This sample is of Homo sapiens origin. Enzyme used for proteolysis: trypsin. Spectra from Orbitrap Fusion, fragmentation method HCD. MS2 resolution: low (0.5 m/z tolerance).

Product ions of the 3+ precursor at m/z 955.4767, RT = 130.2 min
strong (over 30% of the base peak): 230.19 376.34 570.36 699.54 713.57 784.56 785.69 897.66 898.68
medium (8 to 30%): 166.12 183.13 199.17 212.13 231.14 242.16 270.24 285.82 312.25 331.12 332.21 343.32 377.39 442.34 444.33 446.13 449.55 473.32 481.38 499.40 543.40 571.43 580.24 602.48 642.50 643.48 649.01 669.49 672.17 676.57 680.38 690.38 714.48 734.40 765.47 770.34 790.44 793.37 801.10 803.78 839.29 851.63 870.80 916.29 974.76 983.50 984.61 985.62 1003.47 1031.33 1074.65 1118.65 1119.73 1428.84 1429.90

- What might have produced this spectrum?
  [TMT6plex]-IVTVAAISQDSNPATPNVSTNMEEF
Estimated probability: 0.99

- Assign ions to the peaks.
  y1 166.12, b1 343.32, b2 442.34, b3 543.40, b4 642.50, b5 713.57, b5 isotope 714.48, y6 770.34, b6 784.56, b6 isotope 785.69, b7 897.66, b7 isotope 898.68, b8 984.61, b12 1428.84

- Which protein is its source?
  Transcription factor Sp4 (SP4, Q02446), residues 760 to 784.

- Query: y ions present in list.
  y1 and y6.

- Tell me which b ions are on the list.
  b1, b2, b3, b4, b5, b6, b7, b8 and b12.

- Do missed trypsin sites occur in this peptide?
  None were missed.